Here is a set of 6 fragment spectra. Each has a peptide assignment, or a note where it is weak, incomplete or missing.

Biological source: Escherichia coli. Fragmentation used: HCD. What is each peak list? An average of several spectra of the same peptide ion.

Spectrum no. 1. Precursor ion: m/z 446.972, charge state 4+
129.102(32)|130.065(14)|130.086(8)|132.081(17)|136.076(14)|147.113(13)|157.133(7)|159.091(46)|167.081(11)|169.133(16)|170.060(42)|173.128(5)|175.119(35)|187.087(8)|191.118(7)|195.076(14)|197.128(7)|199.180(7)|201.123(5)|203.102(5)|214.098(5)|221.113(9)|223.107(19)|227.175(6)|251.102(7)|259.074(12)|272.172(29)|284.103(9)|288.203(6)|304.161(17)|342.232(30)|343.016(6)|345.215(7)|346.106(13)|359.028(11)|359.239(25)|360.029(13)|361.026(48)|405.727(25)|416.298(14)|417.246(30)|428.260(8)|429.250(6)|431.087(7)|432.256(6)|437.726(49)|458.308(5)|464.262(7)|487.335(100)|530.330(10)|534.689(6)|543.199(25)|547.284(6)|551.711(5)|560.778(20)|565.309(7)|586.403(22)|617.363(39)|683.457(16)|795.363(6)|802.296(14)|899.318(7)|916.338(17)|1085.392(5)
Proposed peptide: WNN[Deamidated]NRN[Deamidated]GEDPVAIRK
Est. probability: 0.35
Other contenders: WNNN[Deamidated]RN[Deamidated]GEDPVAIRK (0.35); WN[Deamidated]NNRN[Deamidated]GEDPVAIRK (0.10); WNN[Deamidated]N[Deamidated]RNGEDPVAIRK (0.05)
Annotated peaks (best match):
129.102(32) y(1)-H2O|130.065(14) none|130.086(8) y(1)-NH3|132.081(17) none|136.076(14) none|147.113(13) y(1)|157.133(7) none|159.091(46) W immonium|167.081(11) none|169.133(16) none|170.060(42) none|173.128(5) none|175.119(35) none|187.087(8) none|191.118(7) none|195.076(14) none|197.128(7) none|199.180(7) none|201.123(5) none|203.102(5) none|214.098(5) none|221.113(9) none|223.107(19) none|227.175(6) none|251.102(7) none|259.074(12) none|272.172(29) none|284.103(9) b(2)-NH3|288.203(6) none|304.161(17) none|342.232(30) y(6)++|343.016(6) none|345.215(7) none|346.106(13) none|359.028(11) none|359.239(25) none|360.029(13) none|361.026(48) none|405.727(25) none|416.298(14) y(3)|417.246(30) none|428.260(8) none|429.250(6) none|431.087(7) none|432.256(6) none|437.726(49) none|458.308(5) none|464.262(7) y(8)++|487.335(100) y(4)|530.330(10) none|534.689(6) none|543.199(25) b(9)-NH3++|547.284(6) none|551.711(5) b(9)++|560.778(20) none|565.309(7) none|586.403(22) y(5)|617.363(39) none|683.457(16) y(6)|795.363(6) none|802.296(14) none|899.318(7) none|916.338(17) none|1085.392(5) b(9)-NH3

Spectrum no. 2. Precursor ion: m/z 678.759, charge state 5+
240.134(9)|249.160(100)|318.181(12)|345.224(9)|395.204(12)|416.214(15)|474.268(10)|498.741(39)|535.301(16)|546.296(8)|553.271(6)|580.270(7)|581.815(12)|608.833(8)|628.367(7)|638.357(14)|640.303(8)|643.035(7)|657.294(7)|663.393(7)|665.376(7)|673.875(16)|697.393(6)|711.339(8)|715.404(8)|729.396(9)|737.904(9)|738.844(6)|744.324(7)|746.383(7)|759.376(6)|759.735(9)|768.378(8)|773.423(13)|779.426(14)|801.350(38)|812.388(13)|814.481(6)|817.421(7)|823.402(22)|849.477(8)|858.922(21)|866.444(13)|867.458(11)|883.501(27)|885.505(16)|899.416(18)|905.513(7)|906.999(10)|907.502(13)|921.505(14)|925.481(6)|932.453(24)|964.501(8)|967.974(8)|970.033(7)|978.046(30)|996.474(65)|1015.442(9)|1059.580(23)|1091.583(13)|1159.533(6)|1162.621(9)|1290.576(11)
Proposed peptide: YIGSLVADFHRNLLKGGIYLYPSTASHPDGK
Est. probability: 0.90
Other contenders: n/a
Annotated peaks:
240.134(9) none|249.160(100) a(2)|318.181(12) none|345.224(9) none|395.204(12) none|416.214(15) y(4)|474.268(10) none|498.741(39) y(10)++|535.301(16) none|546.296(8) none|553.271(6) y(5)|580.270(7) y(11)++|581.815(12) none|608.833(8) none|628.367(7) none|638.357(14) none|640.303(8) y(6)|643.035(7) none|657.294(7) none|663.393(7) none|665.376(7) none|673.875(16) none|697.393(6) none|711.339(8) y(7)|715.404(8) none|729.396(9) none|737.904(9) none|738.844(6) none|744.324(7) none|746.383(7) none|759.376(6) none|759.735(9) none|768.378(8) none|773.423(13) none|779.426(14) none|801.350(38) none|812.388(13) y(8)|814.481(6) none|817.421(7) none|823.402(22) y(16)-NH3++|849.477(8) none|858.922(21) none|866.444(13) none|867.458(11) none|883.501(27) none|885.505(16) none|899.416(18) y(9)|905.513(7) none|906.999(10) none|907.502(13) none|921.505(14) b(17)++|925.481(6) none|932.453(24) none|964.501(8) none|967.974(8) none|970.033(7) none|978.046(30) b(18)++|996.474(65) y(10)|1015.442(9) none|1059.580(23) b(19)++|1091.583(13) none|1159.533(6) y(11)|1162.621(9) none|1290.576(11) none

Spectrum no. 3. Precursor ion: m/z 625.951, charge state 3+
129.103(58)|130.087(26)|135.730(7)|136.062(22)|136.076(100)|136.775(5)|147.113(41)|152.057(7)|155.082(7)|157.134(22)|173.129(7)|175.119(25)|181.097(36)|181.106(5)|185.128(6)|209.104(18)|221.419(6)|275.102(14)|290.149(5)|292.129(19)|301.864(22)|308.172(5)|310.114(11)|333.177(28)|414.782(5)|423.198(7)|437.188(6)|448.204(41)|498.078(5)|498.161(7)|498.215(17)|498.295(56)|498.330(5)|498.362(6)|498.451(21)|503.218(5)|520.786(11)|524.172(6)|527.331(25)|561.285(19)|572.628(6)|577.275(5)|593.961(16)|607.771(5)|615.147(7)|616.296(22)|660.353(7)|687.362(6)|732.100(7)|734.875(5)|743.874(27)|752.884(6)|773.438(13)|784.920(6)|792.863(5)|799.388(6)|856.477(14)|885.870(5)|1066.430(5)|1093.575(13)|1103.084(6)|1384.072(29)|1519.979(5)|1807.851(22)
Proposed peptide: YQGGH[Phospho]NAGHTLVIN[Deamidated]GEK
Est. probability: 0.90
Other contenders: n/a
Annotated peaks:
129.103(58) y(1)-H2O|130.087(26) y(1)-NH3|135.730(7) none|136.062(22) none|136.076(100) Y immonium|136.775(5) none|147.113(41) y(1)|152.057(7) none|155.082(7) none|157.134(22) none|173.129(7) none|175.119(25) none|181.097(36) none|181.106(5) none|185.128(6) none|209.104(18) none|221.419(6) none|275.102(14) b(2)-NH3|290.149(5) none|292.129(19) b(2)|301.864(22) none|308.172(5) none|310.114(11) none|333.177(28) y(3)|414.782(5) none|423.198(7) none|437.188(6) none|448.204(41) y(4)|498.078(5) none|498.161(7) none|498.215(17) none|498.295(56) none|498.330(5) none|498.362(6) none|498.451(21) none|503.218(5) none|520.786(11) none|524.172(6) none|527.331(25) none|561.285(19) y(5)|572.628(6) none|577.275(5) none|593.961(16) none|607.771(5) none|615.147(7) none|616.296(22) none|660.353(7) y(6)|687.362(6) none|732.100(7) none|734.875(5) none|743.874(27) none|752.884(6) none|773.438(13) y(7)|784.920(6) none|792.863(5) y(15)++|799.388(6) none|856.477(14) y(8)-H2O|885.870(5) none|1066.430(5) none|1093.575(13) none|1103.084(6) none|1384.072(29) none|1519.979(5) none|1807.851(22) none

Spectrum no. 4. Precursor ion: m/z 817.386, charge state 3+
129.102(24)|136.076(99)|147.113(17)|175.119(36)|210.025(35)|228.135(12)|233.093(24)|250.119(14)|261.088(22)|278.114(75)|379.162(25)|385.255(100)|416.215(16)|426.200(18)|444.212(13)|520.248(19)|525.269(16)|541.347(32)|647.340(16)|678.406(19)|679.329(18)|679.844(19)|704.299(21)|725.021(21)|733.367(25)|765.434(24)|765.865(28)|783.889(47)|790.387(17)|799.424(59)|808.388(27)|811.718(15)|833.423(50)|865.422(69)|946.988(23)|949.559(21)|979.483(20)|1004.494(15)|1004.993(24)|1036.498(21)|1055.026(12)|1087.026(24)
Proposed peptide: YNTN[Deamidated]GGIVTGDGM[Oxidation]GM[Oxidation]ALSHGVPLR
Est. probability: 0.90
Other contenders: n/a
Annotated peaks:
129.102(24) none|136.076(99) Y immonium|147.113(17) none|175.119(36) y(1)|210.025(35) none|228.135(12) internal-GGI|233.093(24) none|250.119(14) a(2)|261.088(22) b(2)-NH3|278.114(75) b(2)|379.162(25) b(3)|385.255(100) y(3)|416.215(16) none|426.200(18) none|444.212(13) none|520.248(19) none|525.269(16) none|541.347(32) y(5)|647.340(16) none|678.406(19) y(6)|679.329(18) none|679.844(19) none|704.299(21) none|725.021(21) y(22)+++|733.367(25) none|765.434(24) y(7)|765.865(28) none|783.889(47) none|790.387(17) none|799.424(59) none|808.388(27) none|811.718(15) p-NH3+++|833.423(50) y(17)-CH4SO++|865.422(69) y(17)++|946.988(23) none|949.559(21) y(9)|979.483(20) none|1004.494(15) y(21)-CH4SO++|1004.993(24) y(21)-CH4SO++ isotope|1036.498(21) y(21)++|1055.026(12) y(22)-CH4SO++|1087.026(24) y(22)++

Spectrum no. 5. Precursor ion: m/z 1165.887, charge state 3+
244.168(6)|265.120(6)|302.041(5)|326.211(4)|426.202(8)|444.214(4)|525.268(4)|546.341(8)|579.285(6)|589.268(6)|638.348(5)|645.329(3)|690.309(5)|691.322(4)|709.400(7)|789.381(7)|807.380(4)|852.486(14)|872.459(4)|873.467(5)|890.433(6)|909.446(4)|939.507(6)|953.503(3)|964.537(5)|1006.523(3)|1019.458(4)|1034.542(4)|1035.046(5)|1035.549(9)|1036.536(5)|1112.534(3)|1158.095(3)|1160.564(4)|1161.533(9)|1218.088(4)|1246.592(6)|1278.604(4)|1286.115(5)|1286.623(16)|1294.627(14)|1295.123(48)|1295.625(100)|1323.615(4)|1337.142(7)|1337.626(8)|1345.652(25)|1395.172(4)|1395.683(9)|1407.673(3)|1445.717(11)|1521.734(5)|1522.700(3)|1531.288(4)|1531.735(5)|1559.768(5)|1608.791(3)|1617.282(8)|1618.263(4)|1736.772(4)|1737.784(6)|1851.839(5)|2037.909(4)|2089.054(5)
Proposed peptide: YTNGGLTVTPGIGVQWNSENQN[Deamidated]EYYYGVSRK
Est. probability: 0.50
Other contenders: YTNGGLTVTPGIGVQWNSEN[Deamidated]QNEYYYGVSRK (0.30); YTNGGLTVTPGIGVQWNSENQ[Deamidated]NEYYYGVSRK (0.20)
Annotated peaks (best match):
244.168(6) none|265.120(6) b(2)|302.041(5) none|326.211(4) none|426.202(8) none|444.214(4) none|525.268(4) none|546.341(8) y(5)|579.285(6) none|589.268(6) b(6)-NH3|638.348(5) none|645.329(3) none|690.309(5) b(7)-NH3|691.322(4) b(7)-NH3 isotope|709.400(7) y(6)|789.381(7) b(8)-NH3|807.380(4) none|852.486(14) none|872.459(4) y(7)|873.467(5) none|890.433(6) b(9)-NH3|909.446(4) none|939.507(6) none|953.503(3) none|964.537(5) none|1006.523(3) none|1019.458(4) y(16)++|1034.542(4) none|1035.046(5) none|1035.549(9) y(8)|1036.536(5) y(8) isotope|1112.534(3) none|1158.095(3) none|1160.564(4) none|1161.533(9) y(19)++|1218.088(4) y(20)++|1246.592(6) y(21)++|1278.604(4) none|1286.115(5) y(22)-H2O++|1286.623(16) y(22)-NH3++|1294.627(14) none|1295.123(48) y(22)++|1295.625(100) y(22)++ isotope|1323.615(4) none|1337.142(7) y(23)-NH3++|1337.626(8) y(23)-NH3++ isotope|1345.652(25) y(23)++|1395.172(4) y(24)++|1395.683(9) y(24)++ isotope|1407.673(3) y(11)|1445.717(11) y(25)++|1521.734(5) y(12)|1522.700(3) none|1531.288(4) none|1531.735(5) none|1559.768(5) none|1608.791(3) none|1617.282(8) none|1618.263(4) none|1736.772(4) none|1737.784(6) y(14)|1851.839(5) y(15)|2037.909(4) y(16)|2089.054(5) b(20)

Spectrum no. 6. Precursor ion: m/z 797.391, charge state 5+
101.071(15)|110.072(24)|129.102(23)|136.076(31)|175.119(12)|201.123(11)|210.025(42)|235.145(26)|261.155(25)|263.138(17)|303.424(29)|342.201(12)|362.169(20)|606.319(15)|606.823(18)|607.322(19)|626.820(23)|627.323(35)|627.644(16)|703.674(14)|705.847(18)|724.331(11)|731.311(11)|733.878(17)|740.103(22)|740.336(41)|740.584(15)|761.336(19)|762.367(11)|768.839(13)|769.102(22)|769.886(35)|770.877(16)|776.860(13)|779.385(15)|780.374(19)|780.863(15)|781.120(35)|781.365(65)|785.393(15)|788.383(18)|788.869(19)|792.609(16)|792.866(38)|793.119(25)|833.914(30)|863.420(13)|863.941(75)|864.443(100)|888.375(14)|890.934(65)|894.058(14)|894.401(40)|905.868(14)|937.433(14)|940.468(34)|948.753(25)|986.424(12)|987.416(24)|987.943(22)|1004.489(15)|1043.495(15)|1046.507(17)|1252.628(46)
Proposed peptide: YVEVHRPLSAEEQQNVQ[Deamidated]TM[Oxidation]PYTLPAGFTQFKDNK
Est. probability: 0.85
Other contenders: YVEVHRPLSAEEQQN[Deamidated]VQTM[Oxidation]PYTLPAGFTQFKDNK (0.05)
Annotated peaks (best match):
101.071(15) Q immonium|110.072(24) H immonium|129.102(23) y(1)-H2O|136.076(31) Y immonium|175.119(12) none|201.123(11) internal-LS|210.025(42) none|235.145(26) a(2)|261.155(25) y(2)|263.138(17) b(2)|303.424(29) none|342.201(12) none|362.169(20) internal-PYT|606.319(15) none|606.823(18) none|607.322(19) none|626.820(23) y(11)++|627.323(35) b(16)+++|627.644(16) none|703.674(14) none|705.847(18) b(12)++|724.331(11) none|731.311(11) none|733.878(17) y(13)++|740.103(22) none|740.336(41) none|740.584(15) none|761.336(19) none|762.367(11) y(6)-NH3|768.839(13) none|769.102(22) none|769.886(35) b(13)++|770.877(16) none|776.860(13) none|779.385(15) y(6)|780.374(19) none|780.863(15) none|781.120(35) none|781.365(65) none|785.393(15) none|788.383(18) none|788.869(19) none|792.609(16) none|792.866(38) none|793.119(25) none|833.914(30) b(14)++|863.420(13) none|863.941(75) y(15)++|864.443(100) b(7)-NH3|888.375(14) none|890.934(65) b(15)++|894.058(14) none|894.401(40) none|905.868(14) none|937.433(14) none|940.468(34) b(16)++|948.753(25) none|986.424(12) none|987.416(24) none|987.943(22) none|1004.489(15) none|1043.495(15) y(18)-H2O++|1046.507(17) b(18)-H2O++|1252.628(46) y(11)